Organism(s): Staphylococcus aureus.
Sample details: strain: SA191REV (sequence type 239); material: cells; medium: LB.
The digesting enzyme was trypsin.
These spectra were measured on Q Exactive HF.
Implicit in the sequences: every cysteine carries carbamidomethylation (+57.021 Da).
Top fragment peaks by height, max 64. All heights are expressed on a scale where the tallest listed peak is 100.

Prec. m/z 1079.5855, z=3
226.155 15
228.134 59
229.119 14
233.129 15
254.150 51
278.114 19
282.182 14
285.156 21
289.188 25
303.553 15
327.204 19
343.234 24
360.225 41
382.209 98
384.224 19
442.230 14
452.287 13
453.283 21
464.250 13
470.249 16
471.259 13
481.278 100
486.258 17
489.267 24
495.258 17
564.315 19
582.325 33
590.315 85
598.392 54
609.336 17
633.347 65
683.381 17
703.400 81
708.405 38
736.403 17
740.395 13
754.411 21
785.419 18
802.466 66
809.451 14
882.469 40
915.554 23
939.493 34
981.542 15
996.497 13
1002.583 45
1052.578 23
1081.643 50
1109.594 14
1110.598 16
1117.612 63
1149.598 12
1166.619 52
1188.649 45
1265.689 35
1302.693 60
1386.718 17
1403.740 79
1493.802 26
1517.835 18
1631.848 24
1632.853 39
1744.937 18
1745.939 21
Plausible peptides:
1. NIPGVQVTTAQGLNVLDITNADSLVITEAAAK (0.99)
Modifications: none; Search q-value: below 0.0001; Source protein: Large ribosomal subunit protein uL4 (rplD, P61058); Precursor neutral mass: 3235.735 Da; Stretches of unproven order: N1-I2, P3-G4, T9-A10, L13-V15, D17-I18, A30-K32
Fragment matches:
| m/z | ion |
|---|---|
| 481.278 | b5 |
| 382.209 | b4 |
| 590.315 | y6 |
| 703.400 | y7 |
| 1403.740 | y14 |
| 802.466 | y8 |
| 1117.612 | y11 |
| 1302.693 | y13 |
| 228.134 | b2 |
| 1166.619 | b12 |
| 254.150 | int PGV |
| 1188.649 | y12 |
| 1002.583 | y10 |
| 360.225 | y4 |
| 1632.853 | y16 M+1 |
| 708.405 | b7 |
| 582.325 | int PGVQVT |
| 289.188 | y3 |
| 1631.848 | y16 |
| 489.267 | y5 |
| 915.554 | y9 |
| 285.156 | int GVQ |
| 1745.939 | y17 M+1 |
| 453.283 | a5 |
| 327.204 | int VQV |
| 384.224 | int GVQV |
| 1744.937 | y17 |
| 1386.718 | y14-NH3 |
| 609.336 | b6 |
| 1110.598 | b11 M+1 |
| 981.542 | b10 |
| 1109.594 | b11 |
| 809.451 | b8 |
| 442.230 | int NVLD |
| 229.119 | int LD |
| 471.259 | y5-H2O |
| 464.250 | b5-NH3 |
| 1149.598 | b12-NH3 |